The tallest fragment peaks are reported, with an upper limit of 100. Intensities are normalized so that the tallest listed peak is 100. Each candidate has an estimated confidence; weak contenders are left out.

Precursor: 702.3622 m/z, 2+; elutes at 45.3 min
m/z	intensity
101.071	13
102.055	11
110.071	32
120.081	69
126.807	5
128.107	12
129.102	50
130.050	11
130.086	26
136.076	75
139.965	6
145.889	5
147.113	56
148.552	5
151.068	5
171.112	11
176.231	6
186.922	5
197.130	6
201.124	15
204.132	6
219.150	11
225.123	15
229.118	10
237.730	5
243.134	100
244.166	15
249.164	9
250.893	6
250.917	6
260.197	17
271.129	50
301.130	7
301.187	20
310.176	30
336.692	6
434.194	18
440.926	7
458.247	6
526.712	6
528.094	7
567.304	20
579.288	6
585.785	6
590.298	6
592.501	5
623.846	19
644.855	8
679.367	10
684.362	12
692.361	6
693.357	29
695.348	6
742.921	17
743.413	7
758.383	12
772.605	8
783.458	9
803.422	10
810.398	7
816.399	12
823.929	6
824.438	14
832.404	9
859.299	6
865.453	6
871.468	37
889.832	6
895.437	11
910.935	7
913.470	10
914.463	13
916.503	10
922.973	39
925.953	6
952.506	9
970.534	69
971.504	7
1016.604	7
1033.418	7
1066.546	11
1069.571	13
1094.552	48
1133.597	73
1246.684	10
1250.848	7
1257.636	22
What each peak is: {"102.055": "Imm-E", "129.102": "y1-H2O", "130.050": "a1", "130.086": "y1-NH3", "136.076": "Imm-Y", "147.113": "y1", "243.134": "a2", "271.129": "b2", "310.176": "y2", "434.194": "b3", "567.304": "y8 2+", "623.846": "y9 2+", "693.357": "precursor-H2O 2+", "758.383": "y5", "871.468": "y6", "970.534": "y7", "1094.552": "b8", "1133.597": "y8", "1246.684": "y9"}
Potential peptides:
1. (+42.01)-DLYVLRYEYK - 99%
Modified residues: acetylation on the N-terminus
Bond coverage: 7 of 9
Residues the ladder does not order: R6-E8

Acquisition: In terms of species, the sample is from Homo sapiens. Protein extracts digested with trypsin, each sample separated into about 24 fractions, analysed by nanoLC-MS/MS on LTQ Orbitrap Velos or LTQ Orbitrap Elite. The protein sample was treated with trypsin for digestion. The data were collected using HCD fragmentation.